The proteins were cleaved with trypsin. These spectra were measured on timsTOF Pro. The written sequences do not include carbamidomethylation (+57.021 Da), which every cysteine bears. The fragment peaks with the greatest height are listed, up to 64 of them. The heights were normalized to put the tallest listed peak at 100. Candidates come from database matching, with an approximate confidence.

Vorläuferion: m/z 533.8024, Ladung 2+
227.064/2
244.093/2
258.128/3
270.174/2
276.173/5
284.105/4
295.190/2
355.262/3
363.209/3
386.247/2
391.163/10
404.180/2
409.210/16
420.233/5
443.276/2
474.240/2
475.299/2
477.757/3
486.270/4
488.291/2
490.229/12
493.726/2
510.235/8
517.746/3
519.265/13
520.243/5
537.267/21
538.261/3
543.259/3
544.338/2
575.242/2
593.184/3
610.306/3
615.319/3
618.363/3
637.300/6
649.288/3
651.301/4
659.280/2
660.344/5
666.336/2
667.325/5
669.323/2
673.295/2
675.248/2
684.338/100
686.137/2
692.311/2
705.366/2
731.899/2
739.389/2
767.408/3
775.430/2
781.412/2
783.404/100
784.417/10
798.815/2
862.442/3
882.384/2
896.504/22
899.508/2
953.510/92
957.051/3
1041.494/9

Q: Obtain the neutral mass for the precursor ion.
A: M = (m/z − 1.00728) × 2 = 1065.590 Da.

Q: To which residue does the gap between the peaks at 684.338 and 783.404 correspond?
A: Between the peaks lies a gap of 99.066, matching valine (V), for which the residue mass is 99.068.

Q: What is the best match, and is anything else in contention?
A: IGIVFQDFK, probability 99%

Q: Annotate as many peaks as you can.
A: 244.093 (int(QD)); 276.173 (y2-H2O); 391.163 (int(FQD)); 409.210 (y3); 488.291 (int(IVFQ)); 490.229 (int(VFQD)); 519.265 (y4-H2O); 520.243 (y4-NH3); 537.267 (y4); 684.338 (y5); 783.404 (y6); 953.510 (y8)